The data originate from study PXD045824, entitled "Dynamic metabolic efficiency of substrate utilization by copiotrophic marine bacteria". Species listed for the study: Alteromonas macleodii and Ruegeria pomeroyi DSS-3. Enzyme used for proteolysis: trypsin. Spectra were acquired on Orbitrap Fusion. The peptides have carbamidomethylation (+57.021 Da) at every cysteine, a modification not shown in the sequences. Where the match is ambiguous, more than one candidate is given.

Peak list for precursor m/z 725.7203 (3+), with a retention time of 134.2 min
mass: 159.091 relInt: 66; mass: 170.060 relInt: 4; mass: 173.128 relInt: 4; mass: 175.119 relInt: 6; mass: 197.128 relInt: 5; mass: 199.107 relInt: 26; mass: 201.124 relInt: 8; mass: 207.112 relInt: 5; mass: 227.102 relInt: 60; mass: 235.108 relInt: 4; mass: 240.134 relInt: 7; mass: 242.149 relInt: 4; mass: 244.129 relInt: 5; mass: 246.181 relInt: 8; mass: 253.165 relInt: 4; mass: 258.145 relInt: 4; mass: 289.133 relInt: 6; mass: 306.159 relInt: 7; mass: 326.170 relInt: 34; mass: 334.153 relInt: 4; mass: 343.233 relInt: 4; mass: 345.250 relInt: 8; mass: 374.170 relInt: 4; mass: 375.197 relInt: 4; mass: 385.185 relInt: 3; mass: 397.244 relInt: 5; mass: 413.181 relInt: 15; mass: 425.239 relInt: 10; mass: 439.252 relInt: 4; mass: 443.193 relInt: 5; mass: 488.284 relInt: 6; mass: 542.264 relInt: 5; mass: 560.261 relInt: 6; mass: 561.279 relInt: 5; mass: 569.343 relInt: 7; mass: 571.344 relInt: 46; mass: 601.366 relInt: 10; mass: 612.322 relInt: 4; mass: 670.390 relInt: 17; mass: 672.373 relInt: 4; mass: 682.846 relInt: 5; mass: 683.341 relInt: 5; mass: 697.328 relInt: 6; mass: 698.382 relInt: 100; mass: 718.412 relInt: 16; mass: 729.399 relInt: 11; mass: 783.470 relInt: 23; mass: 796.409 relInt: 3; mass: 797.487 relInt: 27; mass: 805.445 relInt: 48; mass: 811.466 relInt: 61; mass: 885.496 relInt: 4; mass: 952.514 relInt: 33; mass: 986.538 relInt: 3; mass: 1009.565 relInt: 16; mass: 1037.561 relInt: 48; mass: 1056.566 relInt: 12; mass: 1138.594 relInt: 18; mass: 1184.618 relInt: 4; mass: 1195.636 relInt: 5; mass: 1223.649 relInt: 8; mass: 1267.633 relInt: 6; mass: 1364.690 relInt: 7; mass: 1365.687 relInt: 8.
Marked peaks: [(246.181, "y2"), (345.250, "y3"), (173.128, "y3^2"), (571.344, "y5"), (718.412, "y6"), (805.445, "y7"), (952.514, "y8"), (1138.594, "y9"), (1267.633, "y10"), (1364.690, "y11"), (682.846, "y11^2"), (569.343, "b5"), (698.382, "b6"), (811.466, "b7"), (1037.561, "b9"), (1223.649, "b10"), (612.322, "b10^2"), (253.165, "b2-NH3"), (670.390, "a6"), (783.470, "a7"), (1009.565, "a9"), (199.107, "internal PE-CO"), (207.112, "internal FS-CO"), (227.102, "internal PE"), (235.108, "internal FS"), (306.159, "internal WF-CO"), (326.170, "internal PEV"), (334.153, "internal WF"), (374.170, "internal FPE"), (413.181, "internal PEW"), (425.239, "internal PEVV"), (159.091, "W immonium"), (683.341, "y11^2 M+1"), (1365.687, "y11 M+1")]
Peptide: LREGLEIPEWFSFPEVVK (confidence 99%)
Formula: C104H155N23O28
Calculated mass: 2174.1412 Da
Precursor error: -1.0 ppm
Share of listed intensity explained: 80%
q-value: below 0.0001
Species: Ruegeria pomeroyi
Neutral mass: 2174.139 Da
Residues whose order the peaks leave open: L1-L5, P14-E15, V17-K18